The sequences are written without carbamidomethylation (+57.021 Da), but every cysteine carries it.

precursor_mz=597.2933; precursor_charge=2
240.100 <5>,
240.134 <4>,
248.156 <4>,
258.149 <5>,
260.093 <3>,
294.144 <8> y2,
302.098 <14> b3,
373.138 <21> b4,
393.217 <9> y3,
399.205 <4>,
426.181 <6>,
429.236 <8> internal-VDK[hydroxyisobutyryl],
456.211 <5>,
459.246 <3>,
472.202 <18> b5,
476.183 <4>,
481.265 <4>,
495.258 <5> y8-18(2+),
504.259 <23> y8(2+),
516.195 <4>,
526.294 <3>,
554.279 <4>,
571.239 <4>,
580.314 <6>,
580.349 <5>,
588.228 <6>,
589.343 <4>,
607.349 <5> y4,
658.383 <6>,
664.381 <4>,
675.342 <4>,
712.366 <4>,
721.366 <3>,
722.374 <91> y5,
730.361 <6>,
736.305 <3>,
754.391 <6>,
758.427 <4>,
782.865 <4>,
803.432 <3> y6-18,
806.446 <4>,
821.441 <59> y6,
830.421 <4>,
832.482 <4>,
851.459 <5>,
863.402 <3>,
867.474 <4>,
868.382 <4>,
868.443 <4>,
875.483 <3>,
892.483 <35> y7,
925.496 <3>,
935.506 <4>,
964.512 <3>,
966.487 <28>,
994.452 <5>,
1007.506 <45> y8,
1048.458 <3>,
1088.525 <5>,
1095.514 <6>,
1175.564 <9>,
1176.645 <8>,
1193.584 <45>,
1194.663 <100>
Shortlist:
* DADAVDK[hydroxyisobutyryl]VM[Oxidation]K: very likely, 90%
Modifications: hydroxyisobutyrylation on K7 and oxidation on M9; Molecular formula: C49H84N12O20S; Explained intensity: 47%; Backbone bonds with an ion: 7 of 9; Observed mass: 1192.572 Da; Residues whose order the peaks leave open: D1-A2, M9-K10

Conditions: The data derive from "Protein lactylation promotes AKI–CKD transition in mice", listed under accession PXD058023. The sample was taken from Mus musculus. The sample: material: kidney. Peptides were generated by digestion with trypsin. Run on timsTOF Pro. Charge deconvolution was applied to those fragments whose charge was readable.